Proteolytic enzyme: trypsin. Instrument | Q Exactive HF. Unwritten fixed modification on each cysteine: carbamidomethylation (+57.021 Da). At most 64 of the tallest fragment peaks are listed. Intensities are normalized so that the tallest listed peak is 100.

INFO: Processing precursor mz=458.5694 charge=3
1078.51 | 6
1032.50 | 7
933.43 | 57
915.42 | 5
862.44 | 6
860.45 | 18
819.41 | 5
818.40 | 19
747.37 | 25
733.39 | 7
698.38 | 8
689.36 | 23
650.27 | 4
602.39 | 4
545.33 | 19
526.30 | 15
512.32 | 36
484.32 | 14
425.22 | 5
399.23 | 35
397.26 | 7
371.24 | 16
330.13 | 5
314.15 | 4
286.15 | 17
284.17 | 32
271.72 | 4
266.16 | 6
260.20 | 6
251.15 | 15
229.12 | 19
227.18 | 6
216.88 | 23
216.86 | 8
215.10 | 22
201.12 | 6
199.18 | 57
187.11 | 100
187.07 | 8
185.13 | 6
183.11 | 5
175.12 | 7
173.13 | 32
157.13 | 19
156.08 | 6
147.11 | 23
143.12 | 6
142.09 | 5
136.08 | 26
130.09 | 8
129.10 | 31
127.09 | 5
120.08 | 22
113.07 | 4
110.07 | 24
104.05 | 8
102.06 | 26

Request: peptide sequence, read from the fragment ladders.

Precursor m/z 458.5694 at 3+ works out to 1372.686 Da neutral mass.

y series | from C-terminus | start H2O + H+ (19.018):
y1 147.11: +128.09 = K
y2 284.17: +137.06 = H
y3 397.26: +113.09 = L/I
y4 526.30: +129.04 = E
y5 689.36: +163.06 = Y
y6 818.40: +129.04 = E
y7 933.43: +115.03 = D
y8 1032.50: +99.07 = V
Intact peptide (MH+) less the final y ion: 341.19 = unidentified residues

Putting the steps together: [341.19]VDEYELHK. This is not a full sequence. Mass does not tell L from I, so L stands for either.

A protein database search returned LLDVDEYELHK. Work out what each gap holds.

LLD weighs 341.195, for the gap of 341.19.
The peptide's calculated mass is 1372.687 Da.

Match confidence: 0.99
Peaks accounted for:
933.43: y7
199.18: a2
284.17: y2
129.10: y1-H2O
102.06: Imm-E
136.08: Imm-Y
110.07: Imm-H
689.36: y5
147.11: y1
818.40: y6
526.30: y4
130.09: y1-NH3
397.26: y3
1032.50: y8
266.16: y2-H2O
227.18: b2
915.42: y7-H2O
330.13: DVD internal